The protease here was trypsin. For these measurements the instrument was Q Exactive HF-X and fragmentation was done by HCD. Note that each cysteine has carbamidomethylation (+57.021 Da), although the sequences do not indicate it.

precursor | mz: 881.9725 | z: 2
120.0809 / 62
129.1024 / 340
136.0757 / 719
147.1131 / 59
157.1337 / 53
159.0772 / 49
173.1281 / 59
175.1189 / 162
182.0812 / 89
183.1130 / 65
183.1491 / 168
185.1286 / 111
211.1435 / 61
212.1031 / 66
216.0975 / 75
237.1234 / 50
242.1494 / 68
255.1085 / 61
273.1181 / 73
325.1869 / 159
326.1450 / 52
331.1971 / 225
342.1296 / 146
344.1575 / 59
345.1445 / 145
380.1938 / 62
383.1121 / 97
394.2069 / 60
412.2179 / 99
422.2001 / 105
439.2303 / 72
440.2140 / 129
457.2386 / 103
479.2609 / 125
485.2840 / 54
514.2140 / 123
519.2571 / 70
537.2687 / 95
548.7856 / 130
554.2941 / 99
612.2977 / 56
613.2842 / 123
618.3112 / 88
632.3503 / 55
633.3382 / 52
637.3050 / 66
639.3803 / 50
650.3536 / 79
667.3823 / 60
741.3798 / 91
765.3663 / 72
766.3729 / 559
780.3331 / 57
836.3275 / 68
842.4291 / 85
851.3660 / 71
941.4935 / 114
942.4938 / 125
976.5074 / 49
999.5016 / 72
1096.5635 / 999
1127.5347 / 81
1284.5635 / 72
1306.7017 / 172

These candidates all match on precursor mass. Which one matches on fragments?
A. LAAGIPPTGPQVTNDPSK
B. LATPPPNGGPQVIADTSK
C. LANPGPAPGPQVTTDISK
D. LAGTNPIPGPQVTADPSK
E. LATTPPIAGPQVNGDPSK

D
Looking at matched b and y ions, we get 3 for A, 2 for B, 2 for C, 13 for D and 3 for E.

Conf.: almost certain
Identified fragments:
- 147.11: y1 +K
- 331.20: y3 +PS
- 618.31: y6 +TAD
- 942.49: y9 +PQV
- 999.50: y10 +G
- 1096.56: y11 +P
- 548.79: y11++
- 1306.70: y13 +PI
- 185.13: b2 +LA
- 242.15: b3 +G
- 457.24: b5 +TN
- 554.29: b6 +P
- 667.38: b7 +I
- 129.10: y1-H2O
- 325.19: b4-H2O
- 439.23: b5-H2O
- 440.21: b5-NH3
- 537.27: b6-NH3
- 650.35: b7-NH3
- 157.13: a2
- 639.38: a7
- 255.11: int. GTN-H2O
- 273.12: int. GTN
- 344.16: int. AGTN
- 380.19: int. PGPQ
- 479.26: int. PGPQV
- 612.30: int. PQVTAD